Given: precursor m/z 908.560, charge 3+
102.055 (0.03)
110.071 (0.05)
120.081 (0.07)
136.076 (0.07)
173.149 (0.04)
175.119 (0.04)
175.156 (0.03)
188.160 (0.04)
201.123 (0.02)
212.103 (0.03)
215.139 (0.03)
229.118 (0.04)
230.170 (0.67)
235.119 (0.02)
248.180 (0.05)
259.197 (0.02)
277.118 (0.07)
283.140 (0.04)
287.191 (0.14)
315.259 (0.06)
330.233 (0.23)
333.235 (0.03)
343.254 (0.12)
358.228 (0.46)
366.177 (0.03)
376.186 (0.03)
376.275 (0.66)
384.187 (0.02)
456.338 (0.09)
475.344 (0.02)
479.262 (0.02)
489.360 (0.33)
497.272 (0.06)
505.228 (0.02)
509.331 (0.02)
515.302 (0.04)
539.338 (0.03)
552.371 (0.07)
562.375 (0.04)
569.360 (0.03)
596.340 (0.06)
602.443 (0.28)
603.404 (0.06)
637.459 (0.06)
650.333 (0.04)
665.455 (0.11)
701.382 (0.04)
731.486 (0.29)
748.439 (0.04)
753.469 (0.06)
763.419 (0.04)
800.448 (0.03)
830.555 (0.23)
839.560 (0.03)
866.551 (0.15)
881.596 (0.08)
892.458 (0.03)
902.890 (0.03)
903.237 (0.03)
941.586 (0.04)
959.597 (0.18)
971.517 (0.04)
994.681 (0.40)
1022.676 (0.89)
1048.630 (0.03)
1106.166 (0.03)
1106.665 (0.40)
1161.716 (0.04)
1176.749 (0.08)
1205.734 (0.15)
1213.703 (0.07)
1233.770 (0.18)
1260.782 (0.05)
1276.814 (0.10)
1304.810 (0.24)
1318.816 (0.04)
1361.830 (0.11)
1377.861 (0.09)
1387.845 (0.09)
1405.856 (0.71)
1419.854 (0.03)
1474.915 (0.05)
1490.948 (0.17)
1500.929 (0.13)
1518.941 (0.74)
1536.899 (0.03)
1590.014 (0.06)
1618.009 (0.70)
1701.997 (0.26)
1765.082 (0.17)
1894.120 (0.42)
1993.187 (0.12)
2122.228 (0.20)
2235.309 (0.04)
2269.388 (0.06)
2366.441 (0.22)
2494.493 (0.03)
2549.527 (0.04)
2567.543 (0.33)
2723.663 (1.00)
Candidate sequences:
#1 [+229.1629]-GAPPK[+229.1629]IPGGATLVFEVELLK[+229.1629], very high
PTMs: a TMT 6/10/11-plex tag on the N-terminus, a TMT 6/10/11-plex tag on K5 and a TMT 6/10/11-plex tag on K20
Elemental formula: C120[13C]12H218N25[15N]3O32
Theoretical neutral mass: 2722.6606 Da
From protein: Peptidyl-prolyl cis-trans isomerase FKBP2 (FKBP2, P26885)
Location: 116-135
Neutral mass: 2722.658 Da
Residues the ladder does not order: P4-I6, P7-G8
Peak assignments:
- Imm-E, 102.055
- Imm-F, 120.081
- int(EV-CO), 201.123
- int(PGG), 212.103
- int(TL), 215.139
- int(EV), 229.118
- intact tag, 230.170
- a1+, 259.197
- int(FE), 277.118
- int(PGGA), 283.140
- b1+, 287.191
- a2+, 330.233
- b2+, 358.228
- int(VFE), 376.186
- y1+, 376.275
- int(PGGAT), 384.187
- y2+, 489.360
- int(PGGATL), 497.272
- int(FEVE), 505.228
- int(PPK[+229.1629]), 552.371
- y3+, 602.443
- int(PPK[+229.1629]I), 665.455
- y4+, 731.486
- y5+, 830.555
- prec-NH3+++, 902.890
- y6-H2O+, 941.586
- y6+, 959.597
- a6+, 994.681
- b6+, 1022.676
- y7+, 1106.665
- b8+, 1176.749
- y8+, 1205.734
- b9+, 1233.770
- a10+, 1276.814
- b10+, 1304.810
- y9+, 1318.816
- a11+, 1377.861
- b11-H2O+, 1387.845
- b11+, 1405.856
- y10+, 1419.854
- a12+, 1490.948
- b12-H2O+, 1500.929
- b12+, 1518.941
- a13+, 1590.014
- b13+, 1618.009
- y14+, 1701.997
- b14+, 1765.082
- b15+, 1894.120
- b16+, 1993.187
- b17+, 2122.228
- b18+, 2235.309
- y17+, 2269.388
- y18+, 2366.441
- prec+, 2723.663

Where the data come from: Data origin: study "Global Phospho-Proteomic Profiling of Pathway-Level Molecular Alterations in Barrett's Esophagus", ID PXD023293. Derived from Homo sapiens. The sample: material: esophageal biopsy; multiplexed: Barrett's esophagus, paired adjacent normal and non-Barrett's control biopsies. Protease used: trypsin. MS instrument: Q Exactive HF-X. Note that fragments of known charge are reported as if singly charged.